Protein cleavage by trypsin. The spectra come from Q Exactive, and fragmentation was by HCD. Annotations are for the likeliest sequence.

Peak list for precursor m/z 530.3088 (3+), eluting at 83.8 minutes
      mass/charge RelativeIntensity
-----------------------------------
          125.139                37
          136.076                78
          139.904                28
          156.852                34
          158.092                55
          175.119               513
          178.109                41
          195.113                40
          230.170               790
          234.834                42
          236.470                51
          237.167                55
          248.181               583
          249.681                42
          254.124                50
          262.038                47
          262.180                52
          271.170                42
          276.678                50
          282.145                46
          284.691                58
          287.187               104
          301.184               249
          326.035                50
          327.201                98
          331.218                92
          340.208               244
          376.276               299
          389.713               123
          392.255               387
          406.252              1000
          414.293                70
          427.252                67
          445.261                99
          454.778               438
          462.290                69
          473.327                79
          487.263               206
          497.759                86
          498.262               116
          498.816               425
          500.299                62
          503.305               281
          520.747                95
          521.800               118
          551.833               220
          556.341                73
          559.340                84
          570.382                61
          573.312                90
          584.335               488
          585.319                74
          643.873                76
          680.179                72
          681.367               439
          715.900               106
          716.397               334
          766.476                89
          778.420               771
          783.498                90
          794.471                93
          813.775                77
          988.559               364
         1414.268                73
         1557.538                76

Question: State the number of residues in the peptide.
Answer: 12 residues long.

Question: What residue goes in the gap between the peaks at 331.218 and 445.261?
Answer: Spacing 114.043 -> asparagine (N), residue mass 114.043.

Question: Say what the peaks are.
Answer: y1+ 175.119; y4+ 487.263; y6+ 681.367; y7+ 778.420; y7++ 389.713; y9+ 988.559; b1+ 331.218; b2+ 445.261; b3++ 301.184; b5++ 406.252; b6++ 454.778; b7++ 503.305; b8++ 551.833; b10++ 643.873; y1-NH3+ 158.092; b2-H2O+ 427.252; b3-NH3+ 584.335; b5-NH3+ 794.471; internal PP 195.113; internal PPS 282.145; intact tag 230.170

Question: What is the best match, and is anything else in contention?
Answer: (tmt)-TNRPLPPPPSQR
Chance of being right: 0.99

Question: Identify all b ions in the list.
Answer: b1, b2, b3, b5, b6, b7, b8 and b10.

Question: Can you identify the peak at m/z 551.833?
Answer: At m/z 551.833: b8++, corresponding to the first 8 residues (TNRPLPPP), charge 2+.

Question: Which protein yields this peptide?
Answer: Rho GTPase-activating protein 32 (ARHGAP32, A7KAX9), residues 1302 to 1313.

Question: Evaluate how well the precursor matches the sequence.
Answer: The calculated m/z is 530.3089, so the error is -0.2 ppm.